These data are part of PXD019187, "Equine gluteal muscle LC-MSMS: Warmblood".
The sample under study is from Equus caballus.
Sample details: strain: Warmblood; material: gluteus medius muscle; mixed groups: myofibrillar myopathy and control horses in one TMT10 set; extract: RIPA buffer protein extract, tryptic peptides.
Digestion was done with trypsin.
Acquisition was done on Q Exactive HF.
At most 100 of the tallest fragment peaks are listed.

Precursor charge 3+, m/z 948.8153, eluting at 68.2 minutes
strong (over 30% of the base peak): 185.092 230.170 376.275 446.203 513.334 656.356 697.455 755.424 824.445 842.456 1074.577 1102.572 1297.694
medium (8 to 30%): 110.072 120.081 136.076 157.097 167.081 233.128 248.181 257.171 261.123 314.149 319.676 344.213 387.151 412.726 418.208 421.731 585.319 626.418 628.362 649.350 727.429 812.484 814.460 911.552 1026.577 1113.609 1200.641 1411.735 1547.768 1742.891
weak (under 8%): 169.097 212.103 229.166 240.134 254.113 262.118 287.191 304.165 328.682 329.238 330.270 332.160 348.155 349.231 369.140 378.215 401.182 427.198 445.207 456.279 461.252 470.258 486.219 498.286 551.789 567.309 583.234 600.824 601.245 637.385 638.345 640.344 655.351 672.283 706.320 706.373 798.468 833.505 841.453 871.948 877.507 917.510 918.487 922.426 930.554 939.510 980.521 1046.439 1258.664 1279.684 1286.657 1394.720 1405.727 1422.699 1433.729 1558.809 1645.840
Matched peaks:
m/z 376.275: y1 +K(+229.16)
m/z 513.334: y2 +H
m/z 257.171: y2 2+
m/z 626.418: y3 +L
m/z 697.455: y4 +A
m/z 349.231: y4 2+
m/z 812.484: y5 +D
m/z 911.552: y6 +V
m/z 456.279: y6 2+
m/z 1026.577: y7 +D
m/z 1113.609: y8 +S
m/z 1200.641: y9 +S
m/z 600.824: y9 2+
m/z 1297.694: y10 +P
m/z 649.350: y10 2+
m/z 1411.735: y11 +N
m/z 706.373: y11 2+
m/z 1558.809: y12 +F
m/z 1645.840: y13 +S
m/z 1742.891: y14 +P
m/z 871.948: y14 2+
m/z 287.191: b1 +(+229.16)-G
m/z 344.213: b2 +G
m/z 498.286: b4 +PG
m/z 585.319: b5 +S
m/z 656.356: b6 +A
m/z 755.424: b7 +V
m/z 842.456: b8 +S
m/z 939.510: b9 +P
m/z 1102.572: b10 +Y
m/z 1286.657: b12 +PS
m/z 1433.729: b13 +F
m/z 1547.768: b14 +N
m/z 1279.684: y10-H2O
m/z 640.344: y10-H2O 2+
m/z 1394.720: y11-NH3
m/z 567.309: b5-H2O
m/z 638.345: b6-H2O
m/z 824.445: b8-H2O
m/z 628.362: a6
m/z 727.429: a7
m/z 814.460: a8
m/z 1074.577: a10
m/z 1258.664: a12
m/z 1405.727: a13
m/z 157.097: internal SP-CO
m/z 167.081: internal SP-H2O
m/z 185.092: internal SP
m/z 212.103: internal NP
m/z 233.128: internal PY-CO
m/z 261.123: internal PY
m/z 262.118: internal FN
m/z 314.149: internal PSF-H2O
m/z 332.160: internal PSF
m/z 348.155: internal SPY
m/z 387.151: internal PSSD
m/z 445.207: internal SPYP
m/z 446.203: internal PSFN
m/z 486.219: internal PSSDV
m/z 601.245: internal PSSDVD
m/z 706.320: internal PYPSFN
m/z 110.072: immonium H
m/z 120.081: immonium F
m/z 136.076: immonium Y
m/z 230.170: cleaved tag
Best hit: (+229.16)-GGPGSAVSPYPSFNPSSDVDALHK(+229.16) (high)
Modified residues: a TMT 6/10/11-plex tag on the N-terminus and a TMT 6/10/11-plex tag on K24
Chemical formula: C121[13C]8H196N30[15N]2O40
Mass error: -9.0 ppm
Explained intensity: 87%
Bond coverage: 22 of 23